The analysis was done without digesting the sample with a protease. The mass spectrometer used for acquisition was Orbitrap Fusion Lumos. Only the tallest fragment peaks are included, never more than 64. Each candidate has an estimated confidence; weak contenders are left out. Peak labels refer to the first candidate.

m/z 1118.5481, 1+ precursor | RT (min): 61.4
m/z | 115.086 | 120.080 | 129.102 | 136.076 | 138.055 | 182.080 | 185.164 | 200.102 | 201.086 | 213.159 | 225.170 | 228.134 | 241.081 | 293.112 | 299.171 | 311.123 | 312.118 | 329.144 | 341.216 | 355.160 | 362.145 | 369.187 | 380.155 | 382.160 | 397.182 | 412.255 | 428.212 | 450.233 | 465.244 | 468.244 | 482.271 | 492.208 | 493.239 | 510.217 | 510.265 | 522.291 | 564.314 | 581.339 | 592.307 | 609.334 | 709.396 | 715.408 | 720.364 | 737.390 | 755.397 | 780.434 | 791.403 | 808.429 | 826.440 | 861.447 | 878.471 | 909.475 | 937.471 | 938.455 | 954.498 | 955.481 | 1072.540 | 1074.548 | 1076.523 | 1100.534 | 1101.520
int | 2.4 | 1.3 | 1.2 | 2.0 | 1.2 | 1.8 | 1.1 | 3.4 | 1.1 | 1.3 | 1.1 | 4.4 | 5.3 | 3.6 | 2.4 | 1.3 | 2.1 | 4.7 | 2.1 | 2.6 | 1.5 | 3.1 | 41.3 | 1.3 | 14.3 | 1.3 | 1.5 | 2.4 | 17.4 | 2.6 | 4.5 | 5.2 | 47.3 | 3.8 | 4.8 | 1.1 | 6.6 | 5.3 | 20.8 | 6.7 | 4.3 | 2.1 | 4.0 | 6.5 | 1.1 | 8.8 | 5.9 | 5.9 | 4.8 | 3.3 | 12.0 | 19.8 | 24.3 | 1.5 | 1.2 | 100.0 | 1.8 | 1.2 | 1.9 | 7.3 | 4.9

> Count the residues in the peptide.
Number of residues: 9.

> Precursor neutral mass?
1117.541 Da, from (m/z − 1.00728) × 1.

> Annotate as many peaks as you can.
136.076 imm. Y, 182.080 y1, 185.164 int. LV-28, 200.102 int. QA, 201.086 int. AE, 213.159 int. LV, 228.134 int. VQ, 241.081 b2, 293.112 y2-18, 299.171 int. VQA, 311.123 y2, 329.144 int. QAE, 341.216 int. LVQ, 369.187 a3, 382.160 y3, 397.182 b3, 412.255 int. LVQA, 428.212 int. VQAE, 482.271 a4, 492.208 y4-18, 493.239 b4-17, 510.217 y4, 510.265 b4, 581.339 a5, 592.307 b5-17, 609.334 b5, 709.396 a6, 720.364 b6-17, 737.390 b6, 780.434 a7, 791.403 b7-17, 808.429 b7, 861.447 y7-17, 878.471 y7, 909.475 a8, 937.471 b8, 1100.534 precursor-18, 1101.520 precursor-17

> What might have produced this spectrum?
(pyro)-QERLVQAEY (high)

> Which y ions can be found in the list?
y1, y2, y3, y4 and y7.

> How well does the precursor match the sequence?
By calculation the m/z is 1118.5477, which means an error of +0.4 ppm.